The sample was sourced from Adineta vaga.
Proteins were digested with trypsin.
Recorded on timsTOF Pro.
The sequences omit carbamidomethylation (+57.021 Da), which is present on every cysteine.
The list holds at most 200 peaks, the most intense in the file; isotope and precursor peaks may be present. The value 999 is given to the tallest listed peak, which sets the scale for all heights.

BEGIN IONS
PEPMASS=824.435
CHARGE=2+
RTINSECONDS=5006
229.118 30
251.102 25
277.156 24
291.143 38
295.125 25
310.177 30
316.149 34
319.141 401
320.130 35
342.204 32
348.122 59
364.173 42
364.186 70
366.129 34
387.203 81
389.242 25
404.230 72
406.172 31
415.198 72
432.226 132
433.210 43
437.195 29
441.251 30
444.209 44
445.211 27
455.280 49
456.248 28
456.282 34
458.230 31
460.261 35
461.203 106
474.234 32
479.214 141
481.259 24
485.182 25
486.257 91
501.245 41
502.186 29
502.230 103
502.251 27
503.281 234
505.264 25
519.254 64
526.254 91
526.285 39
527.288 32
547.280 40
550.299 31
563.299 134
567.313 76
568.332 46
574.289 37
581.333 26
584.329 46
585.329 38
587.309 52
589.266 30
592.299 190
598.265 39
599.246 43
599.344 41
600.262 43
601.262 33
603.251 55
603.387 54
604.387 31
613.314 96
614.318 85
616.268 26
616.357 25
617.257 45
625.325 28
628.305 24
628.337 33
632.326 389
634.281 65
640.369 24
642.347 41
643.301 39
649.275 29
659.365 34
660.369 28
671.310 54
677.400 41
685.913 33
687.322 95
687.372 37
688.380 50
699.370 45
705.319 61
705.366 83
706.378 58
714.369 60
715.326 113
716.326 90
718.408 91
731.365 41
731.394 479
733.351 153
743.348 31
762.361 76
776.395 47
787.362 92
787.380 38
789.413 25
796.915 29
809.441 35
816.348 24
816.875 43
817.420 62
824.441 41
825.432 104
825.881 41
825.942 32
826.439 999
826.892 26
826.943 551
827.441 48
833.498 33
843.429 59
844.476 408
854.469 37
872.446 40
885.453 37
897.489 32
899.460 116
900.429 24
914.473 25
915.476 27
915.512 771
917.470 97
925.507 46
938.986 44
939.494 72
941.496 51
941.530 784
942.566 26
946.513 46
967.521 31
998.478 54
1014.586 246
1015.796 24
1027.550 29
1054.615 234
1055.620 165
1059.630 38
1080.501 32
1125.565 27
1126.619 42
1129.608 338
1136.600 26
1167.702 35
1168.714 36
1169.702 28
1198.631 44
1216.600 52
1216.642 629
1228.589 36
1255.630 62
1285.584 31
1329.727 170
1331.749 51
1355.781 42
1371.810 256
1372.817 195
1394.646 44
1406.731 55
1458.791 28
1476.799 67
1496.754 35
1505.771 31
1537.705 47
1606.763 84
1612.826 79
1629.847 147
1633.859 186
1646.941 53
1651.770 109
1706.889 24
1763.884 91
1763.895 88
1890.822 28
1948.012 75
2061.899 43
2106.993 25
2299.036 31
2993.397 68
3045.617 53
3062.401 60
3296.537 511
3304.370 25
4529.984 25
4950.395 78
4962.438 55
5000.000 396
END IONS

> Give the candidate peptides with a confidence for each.
GNFLSDVALVENLEK, high

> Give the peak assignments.
915.512: y8 | 1216.642: y11 | 731.394: y6 | 844.476: y7 | 319.141: b3 | 632.326: y5 | 1129.608: y10 | 1014.586: y9 | 503.281: y4 | 1329.727: y12 | 733.351: b7 | 432.226: b4 | 899.460: b9-H2O | 502.230: b5-NH3 | 917.470: b9 | 787.362: b8-NH3 | 486.257: y4-NH3 | 415.198: b4-NH3 | 404.230: a4 | 1476.799: y13 | 634.281: b6 | 519.254: b5 | 714.369: y6-NH3 | 617.257: b6-NH3 | 1198.631: y11-H2O | 501.245: b5-H2O | 291.143: a3 | 316.149: int LSD | 342.204: int LVE | 229.118: int VE | 456.248: int LVEN | 1458.791: y13-H2O | 502.251: b5-H2O M+1 | 616.268: b6-H2O | 389.242: y3